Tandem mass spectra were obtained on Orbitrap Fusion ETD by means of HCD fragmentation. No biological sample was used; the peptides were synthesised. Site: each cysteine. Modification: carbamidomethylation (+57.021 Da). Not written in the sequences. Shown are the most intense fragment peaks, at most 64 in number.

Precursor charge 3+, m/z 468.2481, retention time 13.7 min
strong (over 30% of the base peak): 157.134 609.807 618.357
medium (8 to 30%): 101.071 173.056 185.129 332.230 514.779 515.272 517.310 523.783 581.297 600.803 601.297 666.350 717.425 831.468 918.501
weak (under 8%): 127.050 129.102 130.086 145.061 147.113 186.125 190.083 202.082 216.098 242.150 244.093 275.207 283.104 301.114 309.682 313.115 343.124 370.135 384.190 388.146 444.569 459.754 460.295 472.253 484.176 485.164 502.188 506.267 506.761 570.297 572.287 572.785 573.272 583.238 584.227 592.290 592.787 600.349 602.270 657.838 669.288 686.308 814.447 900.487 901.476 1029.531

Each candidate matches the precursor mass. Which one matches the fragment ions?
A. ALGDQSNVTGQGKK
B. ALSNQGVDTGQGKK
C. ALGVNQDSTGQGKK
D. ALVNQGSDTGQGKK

A - ALGDQSNVTGQGKK. Matching the b and y ions to the spectrum gives 17 for A, 10 for B, 12 for C and 10 for D.

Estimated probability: 0.99
Peak labels:
| m/z | ion |
|---|---|
| 157.13 | a2 |
| 609.81 | y12 2+ |
| 618.36 | y6 |
| 517.31 | y5 |
| 515.27 | y10-NH3 2+ |
| 185.13 | b2 |
| 918.50 | y9 |
| 601.30 | y12-NH3 2+ |
| 717.43 | y7 |
| 831.47 | y8 |
| 523.78 | y10 2+ |
| 514.78 | y10-H2O 2+ |
| 101.07 | imm(Q) |
| 600.80 | y12-H2O 2+ |
| 332.23 | y3 |
| 581.30 | y11 2+ |
| 666.35 | y13 2+ |
| 173.06 | GD internal |
| 301.11 | GDQ internal |
| 147.11 | y1 |
| 129.10 | y1-H2O |
| 459.75 | y9 2+ |
| 186.13 | GK internal |
| 388.15 | GDQS internal |
| 901.48 | y9-NH3 |
| 244.09 | DQ internal |
| 130.09 | y1-NH3 |
| 814.45 | y8-NH3 |
| 686.31 | b7 |
| 309.68 | y6 2+ |
| 275.21 | y2 |
| 145.06 | GD-CO internal |
| 572.79 | y11-NH3 2+ |
| 444.57 | y13 3+ |
| 600.35 | y6-H2O |
| 1029.53 | y10-NH3 |
| 242.15 | b3 |
| 216.10 | QS internal |
| 202.08 | SN internal |
| 669.29 | b7-NH3 |
| 900.49 | y9-H2O |
| 657.84 | y13-NH3 2+ |